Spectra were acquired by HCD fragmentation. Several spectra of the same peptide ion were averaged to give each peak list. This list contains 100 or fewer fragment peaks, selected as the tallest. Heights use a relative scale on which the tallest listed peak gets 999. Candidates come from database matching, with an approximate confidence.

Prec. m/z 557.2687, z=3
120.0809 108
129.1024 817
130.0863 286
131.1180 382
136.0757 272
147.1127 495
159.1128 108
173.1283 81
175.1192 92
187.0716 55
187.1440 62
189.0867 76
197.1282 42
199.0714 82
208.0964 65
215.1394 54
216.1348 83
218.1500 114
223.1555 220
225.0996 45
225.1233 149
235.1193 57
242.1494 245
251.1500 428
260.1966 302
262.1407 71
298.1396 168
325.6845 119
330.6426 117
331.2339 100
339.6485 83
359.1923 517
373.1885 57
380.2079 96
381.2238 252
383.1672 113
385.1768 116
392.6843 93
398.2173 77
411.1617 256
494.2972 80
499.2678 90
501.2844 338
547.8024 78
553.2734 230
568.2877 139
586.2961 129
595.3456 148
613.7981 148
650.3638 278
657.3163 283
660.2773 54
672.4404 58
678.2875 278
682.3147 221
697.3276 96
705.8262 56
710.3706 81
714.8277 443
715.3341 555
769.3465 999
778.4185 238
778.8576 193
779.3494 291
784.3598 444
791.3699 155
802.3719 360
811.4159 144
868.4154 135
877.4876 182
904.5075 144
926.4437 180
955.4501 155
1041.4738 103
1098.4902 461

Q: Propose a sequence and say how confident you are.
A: LQDSKGN(+0.98)DTDTYALK (99%)

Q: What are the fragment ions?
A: y1-H2O = 129.1024; y1-NH3 = 130.0863; immonium Y = 136.0757; y1 = 147.1127; b2-NH3 = 225.1233; b2 = 242.1494; y2 = 260.1966; y3 = 331.2339; y4 = 494.2972; y5 = 595.3456; y11²⁺ = 613.7981; y12²⁺ = 657.3163; y6 = 710.3706; y13²⁺ = 714.8277; y14²⁺ = 778.8576; y14²⁺ iso1 = 779.3494; y7 = 811.4159; y8 = 926.4437; y9 = 1041.4738; y10 = 1098.4902
Looks chimeric with: HLFTSESVSEGHPDK, charge 3, m/z 557.27; its peaks: b2 = 251.1500; y2 = 262.1407; y3 = 359.1923; b3 = 398.2173; b4 = 499.2678; y5 = 553.2734; b5 = 586.2961; y6 = 682.3147; b6 = 715.3341; y7 = 769.3465; b7 = 802.3719; y8 = 868.4154; y9 = 955.4501